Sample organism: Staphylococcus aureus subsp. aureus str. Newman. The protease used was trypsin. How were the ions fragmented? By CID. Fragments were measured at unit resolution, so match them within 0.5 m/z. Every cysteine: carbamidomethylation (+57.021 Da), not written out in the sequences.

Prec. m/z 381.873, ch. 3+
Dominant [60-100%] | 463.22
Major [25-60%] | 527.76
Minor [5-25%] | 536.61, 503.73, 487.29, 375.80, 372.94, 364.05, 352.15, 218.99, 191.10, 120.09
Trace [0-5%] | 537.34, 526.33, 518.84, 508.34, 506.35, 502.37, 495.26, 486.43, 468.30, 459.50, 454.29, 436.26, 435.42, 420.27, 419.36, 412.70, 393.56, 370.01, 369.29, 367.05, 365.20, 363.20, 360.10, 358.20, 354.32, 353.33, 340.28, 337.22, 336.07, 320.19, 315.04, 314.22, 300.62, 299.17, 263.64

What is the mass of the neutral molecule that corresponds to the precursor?
First m/z − 1.00728, then × 3: 1142.597 Da.

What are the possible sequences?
{"AFTSHLFANK(+8)": "99%"}

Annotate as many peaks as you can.
120.09 imm(F); 191.10 a2; 218.99 b2; 300.62 y5(2+); 320.19 b3; 340.28 y3; 369.29 y6(2+); 375.80 p-H2O(3+); 412.70 y7(2+); 463.22 y8(2+); 487.29 y4; 495.26 b9(2+); 527.76 y9-H2O(2+)

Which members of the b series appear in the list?
b2, b3 and b9.

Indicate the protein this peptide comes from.
Large ribosomal subunit protein bL35 (rpmI, A6QHL3), residues 27 to 36.

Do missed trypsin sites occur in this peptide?
The peptide contains none.